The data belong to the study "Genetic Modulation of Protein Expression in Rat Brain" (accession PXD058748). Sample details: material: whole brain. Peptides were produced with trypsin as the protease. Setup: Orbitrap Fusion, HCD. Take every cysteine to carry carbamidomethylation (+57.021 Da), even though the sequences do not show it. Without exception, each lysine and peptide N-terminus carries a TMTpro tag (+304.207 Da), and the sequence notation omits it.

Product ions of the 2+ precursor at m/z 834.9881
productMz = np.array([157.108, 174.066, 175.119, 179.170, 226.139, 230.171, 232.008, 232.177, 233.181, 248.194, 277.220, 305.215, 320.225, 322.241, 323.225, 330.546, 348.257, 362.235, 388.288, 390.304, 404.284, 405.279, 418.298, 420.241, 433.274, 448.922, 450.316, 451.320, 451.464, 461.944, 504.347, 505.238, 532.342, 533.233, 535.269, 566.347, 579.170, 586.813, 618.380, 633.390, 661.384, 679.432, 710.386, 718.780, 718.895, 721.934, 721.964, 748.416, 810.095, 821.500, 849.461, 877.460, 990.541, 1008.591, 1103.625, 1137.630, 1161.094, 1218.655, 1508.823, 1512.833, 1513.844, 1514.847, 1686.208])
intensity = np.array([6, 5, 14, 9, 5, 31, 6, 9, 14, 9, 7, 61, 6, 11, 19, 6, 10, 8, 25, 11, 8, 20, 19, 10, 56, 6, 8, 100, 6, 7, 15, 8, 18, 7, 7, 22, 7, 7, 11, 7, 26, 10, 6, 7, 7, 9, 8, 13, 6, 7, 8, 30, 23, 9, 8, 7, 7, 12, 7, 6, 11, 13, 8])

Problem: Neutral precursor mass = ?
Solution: With 1.00728 as the proton mass, (m/z − 1.00728) × 2 = 1667.962 Da.

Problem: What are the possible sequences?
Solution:
  QVESELIDK 99%

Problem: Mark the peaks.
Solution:
- 305.215: tag ion
- 405.279: a1
- 433.274: b1
- 451.320: y1
- 504.347: a2
- 532.342: b2
- 566.347: y2
- 633.390: a3
- 661.384: b3
- 679.432: y3
- 748.416: b4
- 849.461: a5
- 877.460: b5
- 990.541: b6
- 1008.591: y6
- 1103.625: b7
- 1137.630: y7
- 1218.655: b8

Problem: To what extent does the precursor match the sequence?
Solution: The calculated m/z equals 834.9868; accordingly, the error equals +1.5 ppm.

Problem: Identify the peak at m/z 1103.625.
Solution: The peak at m/z 1103.625 is assigned to b7, which represents the first 7 residues (QVESELI), charge 1+.

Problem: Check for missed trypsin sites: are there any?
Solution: None were missed.

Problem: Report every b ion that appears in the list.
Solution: b1, b2, b3, b4, b5, b6, b7 and b8.